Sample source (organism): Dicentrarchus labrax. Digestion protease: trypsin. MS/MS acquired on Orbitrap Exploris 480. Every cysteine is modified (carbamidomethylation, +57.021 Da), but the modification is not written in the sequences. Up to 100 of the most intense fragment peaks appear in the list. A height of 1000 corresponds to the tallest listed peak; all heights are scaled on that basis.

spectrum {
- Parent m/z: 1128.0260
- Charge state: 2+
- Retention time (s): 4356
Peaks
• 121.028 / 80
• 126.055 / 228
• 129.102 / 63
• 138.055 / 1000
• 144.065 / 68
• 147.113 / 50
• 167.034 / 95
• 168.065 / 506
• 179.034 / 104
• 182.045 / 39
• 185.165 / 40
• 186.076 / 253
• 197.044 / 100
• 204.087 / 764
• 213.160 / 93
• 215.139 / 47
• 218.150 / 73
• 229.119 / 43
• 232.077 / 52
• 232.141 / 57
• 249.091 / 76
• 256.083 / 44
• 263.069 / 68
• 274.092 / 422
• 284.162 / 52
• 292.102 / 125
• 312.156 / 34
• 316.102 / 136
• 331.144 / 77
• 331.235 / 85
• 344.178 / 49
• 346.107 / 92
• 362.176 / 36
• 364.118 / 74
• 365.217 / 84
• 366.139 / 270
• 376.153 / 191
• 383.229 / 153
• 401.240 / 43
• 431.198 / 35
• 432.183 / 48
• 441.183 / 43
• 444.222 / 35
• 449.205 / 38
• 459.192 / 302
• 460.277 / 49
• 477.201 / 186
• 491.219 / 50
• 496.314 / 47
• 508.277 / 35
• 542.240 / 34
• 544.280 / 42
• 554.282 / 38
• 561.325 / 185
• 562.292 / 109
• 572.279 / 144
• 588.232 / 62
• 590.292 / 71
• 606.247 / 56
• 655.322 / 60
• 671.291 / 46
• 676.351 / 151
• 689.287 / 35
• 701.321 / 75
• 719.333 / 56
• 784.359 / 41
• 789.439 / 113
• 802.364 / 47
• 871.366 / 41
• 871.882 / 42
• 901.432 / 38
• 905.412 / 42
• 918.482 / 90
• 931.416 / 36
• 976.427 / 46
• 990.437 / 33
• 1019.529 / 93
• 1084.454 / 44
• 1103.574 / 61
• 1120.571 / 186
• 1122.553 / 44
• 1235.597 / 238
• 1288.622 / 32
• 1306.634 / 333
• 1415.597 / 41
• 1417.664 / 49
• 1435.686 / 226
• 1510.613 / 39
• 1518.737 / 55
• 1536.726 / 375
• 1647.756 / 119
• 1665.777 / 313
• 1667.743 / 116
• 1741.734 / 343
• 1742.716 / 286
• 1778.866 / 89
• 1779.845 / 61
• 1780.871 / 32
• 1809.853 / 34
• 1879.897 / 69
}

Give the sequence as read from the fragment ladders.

The precursor appears at m/z 1128.0260 with charge 2+; its neutral mass is 2254.037 Da.

y ladder as read from the C-terminus, with water plus a proton (19.018) as the base:
y1 147.113: +128.095 = K
y2 218.150: +71.037 = A
y3 331.235: +113.085 = L/I
y4 460.277: +129.042 = E
y5 561.325: +101.048 = T
y6 676.351: +115.026 = D
y7 789.439: +113.088 = L/I
y8 918.482: +129.043 = E
y9 1019.529: +101.047 = T
y10 1120.571: +101.042 = T
y11 1235.597: +115.026 = D
y12 1306.634: +71.037 = A
y13 1435.686: +129.052 = E
y14 1536.726: +101.040 = T
y15 1665.777: +129.051 = E
y16 1778.866: +113.089 = L/I
y17 1879.897: +101.031 = T
Remainder from the last y ion to MH+: 375.15 = a gap, not read here

b ions: N-terminus first, starting mass one proton (1.007):
b2 229.119: +228.112 = a gap consistent with D + L/I, or E + V, or M + P
b3 376.153: +147.034 = M(+15.99)
b4 477.201: +101.048 = T
b5 590.292: +113.091 = L/I
b6 719.333: +129.041 = E

The steps fix <gap 228.112>M[Oxidation]TLETEADTTELDTELAK, where a mass stands for residues that they leave open. L = Leu or Ile.

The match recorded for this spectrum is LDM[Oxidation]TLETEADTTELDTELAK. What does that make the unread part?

228.112: LD, 228.111 by calculation
Its calculated mass is 2254.041 Da, and the precursor gives 2254.037.

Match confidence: almost certain
What each peak is: 1536.726 y14, 1306.634 y12, 1665.777 y15, 459.192 b4-H2O, 1235.597 y11, 1435.686 y13, 376.153 b3, 1120.571 y10, 477.201 b4, 561.325 y5, 676.351 y6, 572.279 b5-H2O, 1647.756 y15-H2O, 789.439 y7, 562.292 a5, 1019.529 y9, 346.107 internal-DM[Oxidation]T-H2O, 918.482 y8, 1778.866 y16, 331.235 y3, 701.321 b6-H2O, 364.118 internal-DM[Oxidation]T, 218.150 y2, 590.292 b5, 1879.897 y17, 129.102 y1-H2O, 719.333 b6, 1518.737 y14-H2O, 147.113 y1, 491.219 internal-M[Oxidation]TLE, 1417.664 y13-H2O, 460.277 y4, 802.364 b7-H2O, 229.119 b2, 449.205 a4, 931.416 b8-H2O, 362.176 internal-M[Oxidation]TL, 312.156 b3-CH4SO, 1288.622 y12-H2O